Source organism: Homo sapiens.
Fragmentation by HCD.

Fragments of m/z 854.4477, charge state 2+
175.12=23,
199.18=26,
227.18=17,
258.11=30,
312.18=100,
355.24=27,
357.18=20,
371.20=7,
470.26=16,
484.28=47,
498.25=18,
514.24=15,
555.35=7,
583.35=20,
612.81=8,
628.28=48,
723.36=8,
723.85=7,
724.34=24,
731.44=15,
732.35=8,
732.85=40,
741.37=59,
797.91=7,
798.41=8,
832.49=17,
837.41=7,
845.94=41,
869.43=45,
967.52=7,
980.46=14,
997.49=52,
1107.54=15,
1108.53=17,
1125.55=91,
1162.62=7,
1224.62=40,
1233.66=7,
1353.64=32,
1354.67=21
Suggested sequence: LLQEVQQQLNSDHR 0.99
Modified residues: none; Share of listed intensity explained: 87%; Protein match: Tektin-2 (TEKT2, Q9UIF3)
Fragment annotation: y1 = 175.12 | a2 = 199.18 | b2 = 227.18 | int(QE) = 258.11 | y2 = 312.18 | b3 = 355.24 | int(QEV) = 357.18 | int(LQE) = 371.20 | int(LQEV) = 470.26 | b4 = 484.28 | y4 = 514.24 | a5 = 555.35 | b5 = 583.35 | y10^2+ = 612.81 | y5 = 628.28 | y6-H2O = 723.36 | y6-NH3 = 724.34 | y12-H2O^2+ = 732.35 | y12-NH3^2+ = 732.85 | y6 = 741.37 | y13^2+ = 797.91 | y13^2+ isotope = 798.41 | parent-NH3^2+ = 845.94 | y7 = 869.43 | b8 = 967.52 | y8-NH3 = 980.46 | y8 = 997.49 | y9-H2O = 1107.54 | y9-NH3 = 1108.53 | y9 = 1125.55 | y10 = 1224.62